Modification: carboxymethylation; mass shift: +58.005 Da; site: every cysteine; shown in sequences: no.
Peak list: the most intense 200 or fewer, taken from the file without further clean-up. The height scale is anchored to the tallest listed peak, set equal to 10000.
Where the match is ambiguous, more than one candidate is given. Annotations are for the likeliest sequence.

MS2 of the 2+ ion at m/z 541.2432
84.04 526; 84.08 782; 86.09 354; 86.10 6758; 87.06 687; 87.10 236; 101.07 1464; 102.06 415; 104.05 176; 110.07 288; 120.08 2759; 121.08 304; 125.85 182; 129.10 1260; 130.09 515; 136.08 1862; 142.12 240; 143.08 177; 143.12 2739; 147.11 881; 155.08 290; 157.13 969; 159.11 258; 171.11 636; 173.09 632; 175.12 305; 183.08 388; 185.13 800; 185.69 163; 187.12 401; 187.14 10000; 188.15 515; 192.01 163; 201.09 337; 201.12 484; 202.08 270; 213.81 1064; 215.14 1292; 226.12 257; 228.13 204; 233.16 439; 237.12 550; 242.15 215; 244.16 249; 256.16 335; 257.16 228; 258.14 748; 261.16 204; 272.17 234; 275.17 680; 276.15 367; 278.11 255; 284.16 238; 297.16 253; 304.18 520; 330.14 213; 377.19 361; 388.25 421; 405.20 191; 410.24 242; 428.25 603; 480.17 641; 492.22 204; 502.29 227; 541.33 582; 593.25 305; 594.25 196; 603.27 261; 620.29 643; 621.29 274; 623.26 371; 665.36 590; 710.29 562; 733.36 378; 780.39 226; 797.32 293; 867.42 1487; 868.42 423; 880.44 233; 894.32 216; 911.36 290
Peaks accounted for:
m/z 86.10: imm L/I
m/z 143.12: a2
m/z 87.06: imm N
m/z 171.11: b2
m/z 710.29: y6
m/z 623.26: y5
m/z 377.19: y3
m/z 175.12: y1
m/z 797.32: y7
m/z 911.36: y8
m/z 87.10: imm L/I isotope
m/z 257.16: a3
m/z 492.22: y4
m/z 104.05: imm M
Peptide candidates:
1. GLNSSMDMAR, probability 99%
Theoretical neutral mass: 1080.4692 Da; Error: +2.4 ppm; Observed mass: 1080.472 Da; Residues whose order the peaks leave open: G1-L2, M8-A9

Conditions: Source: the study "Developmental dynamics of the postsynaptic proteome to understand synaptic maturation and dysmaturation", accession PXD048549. Species listed for the study: Callithrix jacchus and Mus musculus. Sample conditions: health: normal; time: adult; extract: postsynaptic density fraction. Proteolysis was carried out with trypsin. Setup: Q Exactive HF-X, HCD.